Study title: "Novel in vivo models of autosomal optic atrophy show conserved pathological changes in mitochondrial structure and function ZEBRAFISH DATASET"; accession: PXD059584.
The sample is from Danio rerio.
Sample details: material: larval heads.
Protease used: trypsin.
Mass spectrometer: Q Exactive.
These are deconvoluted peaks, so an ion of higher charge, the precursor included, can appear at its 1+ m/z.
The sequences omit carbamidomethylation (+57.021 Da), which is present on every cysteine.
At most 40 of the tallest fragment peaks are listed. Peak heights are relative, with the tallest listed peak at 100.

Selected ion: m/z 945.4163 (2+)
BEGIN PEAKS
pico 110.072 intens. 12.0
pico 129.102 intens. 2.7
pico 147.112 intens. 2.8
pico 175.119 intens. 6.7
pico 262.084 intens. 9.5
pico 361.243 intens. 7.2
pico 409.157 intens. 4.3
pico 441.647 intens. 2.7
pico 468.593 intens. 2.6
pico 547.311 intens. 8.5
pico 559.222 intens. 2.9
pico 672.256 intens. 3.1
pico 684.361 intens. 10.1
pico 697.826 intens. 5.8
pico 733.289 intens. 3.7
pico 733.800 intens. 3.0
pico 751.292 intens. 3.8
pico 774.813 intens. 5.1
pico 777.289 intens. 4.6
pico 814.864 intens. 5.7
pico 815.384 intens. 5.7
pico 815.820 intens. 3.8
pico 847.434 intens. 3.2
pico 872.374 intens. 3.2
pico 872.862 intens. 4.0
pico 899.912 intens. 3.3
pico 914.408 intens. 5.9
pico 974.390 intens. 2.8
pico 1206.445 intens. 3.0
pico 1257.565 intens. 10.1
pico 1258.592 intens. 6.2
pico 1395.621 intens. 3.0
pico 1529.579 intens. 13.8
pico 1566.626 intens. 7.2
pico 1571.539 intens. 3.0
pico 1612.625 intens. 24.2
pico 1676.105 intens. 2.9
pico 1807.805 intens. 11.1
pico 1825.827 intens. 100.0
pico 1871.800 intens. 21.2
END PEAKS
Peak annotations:
y1: 147.112
y3: 361.243
y5: 547.311
y6: 684.361
y7: 847.434
y11: 1257.565
y12²⁺: 697.826
y14²⁺: 814.864
b2: 262.084
b3: 409.157
b7: 777.289
b10: 1206.445
b11²⁺: 672.256
b13: 1529.579
b14²⁺: 815.820
b15²⁺: 872.374
y1-H2O: 129.102
b14-CH4SO: 1566.626
b14-H2O: 1612.625
imm. H: 110.072
Call: M[+15.9949]NFSHGSHEYHGETIK [99%]
Elemental formula: C81H116N24O27S
Calculated mass: 1888.8162 Da
Intensity explained: 42%
Backbone bonds with an ion: 11 of 15
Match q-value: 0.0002
Source protein: Pyruvate kinase PKM isoform X1 (pkma, A0AC58HSQ6)
Location: 98-113
Observed mass: 1888.818 Da